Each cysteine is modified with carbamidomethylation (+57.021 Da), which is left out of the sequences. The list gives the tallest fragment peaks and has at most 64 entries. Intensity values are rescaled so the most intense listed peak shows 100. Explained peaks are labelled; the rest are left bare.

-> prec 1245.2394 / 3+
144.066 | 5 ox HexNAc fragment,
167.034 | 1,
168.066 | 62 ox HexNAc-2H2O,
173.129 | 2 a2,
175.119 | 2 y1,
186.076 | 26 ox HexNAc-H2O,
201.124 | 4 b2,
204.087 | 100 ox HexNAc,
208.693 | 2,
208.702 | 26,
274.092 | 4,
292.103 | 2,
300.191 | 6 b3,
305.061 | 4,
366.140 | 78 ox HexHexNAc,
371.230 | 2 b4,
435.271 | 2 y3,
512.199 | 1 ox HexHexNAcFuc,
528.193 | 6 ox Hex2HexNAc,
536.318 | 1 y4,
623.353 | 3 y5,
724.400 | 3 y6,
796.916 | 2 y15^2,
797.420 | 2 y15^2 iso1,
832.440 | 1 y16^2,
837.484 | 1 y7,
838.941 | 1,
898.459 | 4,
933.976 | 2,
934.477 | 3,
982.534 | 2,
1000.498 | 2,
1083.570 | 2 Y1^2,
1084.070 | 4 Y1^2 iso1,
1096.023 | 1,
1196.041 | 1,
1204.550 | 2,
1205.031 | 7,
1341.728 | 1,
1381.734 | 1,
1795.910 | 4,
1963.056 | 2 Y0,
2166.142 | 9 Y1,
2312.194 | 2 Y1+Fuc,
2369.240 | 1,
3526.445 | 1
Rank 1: TVVAPSTEGGLNLTSTFLR plus an N-glycan near 1769 Da; its composition is open, taking the precursor as the M+2 isotope peak
Confidence: high

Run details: Species of origin: Mus musculus. Proteins were subjected to digestion with trypsin. Fragment spectra were generated by HCD and measured on Q Exactive HF.